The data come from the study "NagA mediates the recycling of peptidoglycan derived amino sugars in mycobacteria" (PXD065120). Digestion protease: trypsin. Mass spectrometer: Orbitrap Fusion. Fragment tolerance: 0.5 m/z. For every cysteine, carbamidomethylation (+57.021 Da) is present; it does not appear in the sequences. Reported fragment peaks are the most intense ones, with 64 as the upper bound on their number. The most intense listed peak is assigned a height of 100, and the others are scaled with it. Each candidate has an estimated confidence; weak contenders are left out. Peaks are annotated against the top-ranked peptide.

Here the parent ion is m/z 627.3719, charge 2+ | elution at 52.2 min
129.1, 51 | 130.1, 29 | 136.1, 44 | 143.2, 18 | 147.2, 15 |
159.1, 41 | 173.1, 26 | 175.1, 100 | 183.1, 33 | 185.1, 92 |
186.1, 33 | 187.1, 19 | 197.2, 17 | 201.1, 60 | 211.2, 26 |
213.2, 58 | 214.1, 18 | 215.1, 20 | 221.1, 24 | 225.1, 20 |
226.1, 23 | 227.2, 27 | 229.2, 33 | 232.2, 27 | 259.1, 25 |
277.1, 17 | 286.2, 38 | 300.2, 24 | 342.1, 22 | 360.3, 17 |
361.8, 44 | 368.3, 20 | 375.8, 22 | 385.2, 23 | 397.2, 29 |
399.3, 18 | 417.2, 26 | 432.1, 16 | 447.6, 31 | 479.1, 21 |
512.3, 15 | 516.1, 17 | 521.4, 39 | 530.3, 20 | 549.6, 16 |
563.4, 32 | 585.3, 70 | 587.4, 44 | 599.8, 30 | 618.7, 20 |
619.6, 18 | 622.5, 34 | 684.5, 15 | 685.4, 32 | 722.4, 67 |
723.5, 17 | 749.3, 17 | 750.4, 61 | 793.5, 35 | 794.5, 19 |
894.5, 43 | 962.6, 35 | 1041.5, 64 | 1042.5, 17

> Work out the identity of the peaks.
y(1) +R 175.1 | y(3) +PL 385.2 | y(5) +SI 585.3 | y(6) +H 722.4 | y(6)++ 361.8 | y(7) +A 793.5 | y(7)++ 397.2 | y(8) +T 894.5 | y(9) +F 1041.5 | y(9)++ 521.4 | b(2) +LV 213.2 | b(3) +F 360.3 | y(3)-NH3 368.3 | b(3)-H2O 342.1 | a(2) 185.1 | y(6) isotope 723.5 | y(7) isotope 794.5 | y(9) isotope 1042.5

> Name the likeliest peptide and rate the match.
LVFTAHSIPLR
Conf.: 0.99
Close rivals: n/a

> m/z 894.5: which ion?
Ion: y(8). m/z: 894.5. Corresponds to the last 8 residues (TAHSIPLR), charge 1+.